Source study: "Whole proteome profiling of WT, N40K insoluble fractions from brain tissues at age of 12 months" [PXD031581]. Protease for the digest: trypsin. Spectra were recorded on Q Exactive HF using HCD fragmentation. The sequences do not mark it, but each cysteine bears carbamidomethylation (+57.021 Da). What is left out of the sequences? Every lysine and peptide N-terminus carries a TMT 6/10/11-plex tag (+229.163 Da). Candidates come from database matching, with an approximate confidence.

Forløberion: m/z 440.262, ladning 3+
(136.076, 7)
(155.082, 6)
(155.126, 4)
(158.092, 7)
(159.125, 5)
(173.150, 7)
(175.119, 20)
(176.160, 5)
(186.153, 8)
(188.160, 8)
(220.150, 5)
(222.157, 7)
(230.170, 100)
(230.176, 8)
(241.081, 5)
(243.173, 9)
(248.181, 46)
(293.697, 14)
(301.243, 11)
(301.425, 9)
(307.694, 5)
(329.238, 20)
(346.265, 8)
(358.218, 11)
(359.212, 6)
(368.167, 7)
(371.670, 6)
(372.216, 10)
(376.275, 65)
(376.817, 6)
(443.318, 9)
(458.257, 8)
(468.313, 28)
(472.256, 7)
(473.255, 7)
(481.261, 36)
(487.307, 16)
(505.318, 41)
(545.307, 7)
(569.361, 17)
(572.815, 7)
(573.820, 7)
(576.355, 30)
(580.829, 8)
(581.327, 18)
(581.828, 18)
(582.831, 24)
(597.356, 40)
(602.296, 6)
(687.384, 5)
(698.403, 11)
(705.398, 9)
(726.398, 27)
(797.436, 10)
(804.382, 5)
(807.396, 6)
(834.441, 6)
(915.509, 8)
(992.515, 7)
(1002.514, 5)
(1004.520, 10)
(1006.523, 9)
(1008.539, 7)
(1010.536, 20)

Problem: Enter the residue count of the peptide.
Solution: The peptide is 7 residues long.

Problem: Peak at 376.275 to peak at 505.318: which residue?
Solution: The separation is 129.043, consistent with glutamate (E) at residue mass 129.043.

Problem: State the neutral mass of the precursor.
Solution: 1317.764 Da, from (m/z − 1.00728) × 3.

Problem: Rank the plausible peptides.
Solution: VREEAEK, 99%

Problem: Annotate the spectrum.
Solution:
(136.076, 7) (?)
(155.082, 6) (?)
(155.126, 4) (?)
(158.092, 7) (?)
(159.125, 5) (?)
(173.150, 7) (?)
(175.119, 20) (?)
(176.160, 5) (?)
(186.153, 8) (?)
(188.160, 8) (?)
(220.150, 5) (?)
(222.157, 7) (?)
(230.170, 100) (whole tag)
(230.176, 8) (?)
(241.081, 5) (?)
(243.173, 9) (b2^2+)
(248.181, 46) (?)
(293.697, 14) (?)
(301.243, 11) (a1)
(301.425, 9) (?)
(307.694, 5) (b3^2+)
(329.238, 20) (b1)
(346.265, 8) (?)
(358.218, 11) (?)
(359.212, 6) (?)
(368.167, 7) (?)
(371.670, 6) (?)
(372.216, 10) (b4^2+)
(376.275, 65) (y1)
(376.817, 6) (?)
(443.318, 9) (?)
(458.257, 8) (?)
(468.313, 28) (b2-17)
(472.256, 7) (b6^2+)
(473.255, 7) (?)
(481.261, 36) (?)
(487.307, 16) (y2-18)
(505.318, 41) (y2)
(545.307, 7) (?)
(569.361, 17) (?)
(572.815, 7) (?)
(573.820, 7) (?)
(576.355, 30) (y3)
(580.829, 8) (?)
(581.327, 18) (?)
(581.828, 18) (?)
(582.831, 24) (?)
(597.356, 40) (b3-17)
(602.296, 6) (?)
(687.384, 5) (y4-18)
(698.403, 11) (?)
(705.398, 9) (y4)
(726.398, 27) (b4-17)
(797.436, 10) (b5-17)
(804.382, 5) (?)
(807.396, 6) (?)
(834.441, 6) (y5)
(915.509, 8) (?)
(992.515, 7) (?)
(1002.514, 5) (?)
(1004.520, 10) (?)
(1006.523, 9) (?)
(1008.539, 7) (?)
(1010.536, 20) (?)

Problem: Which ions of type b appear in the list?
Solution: b1, b2, b3, b4 and b6.

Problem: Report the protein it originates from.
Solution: Pleckstrin homology domain-containing family H member 1 (Plekhh1, Q80TI1), residues 368 to 374.

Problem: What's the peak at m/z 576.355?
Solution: m/z 576.355 = y3; the last 3 residues (AEK), charge 1+.

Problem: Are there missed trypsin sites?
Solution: 1 altogether: after R2.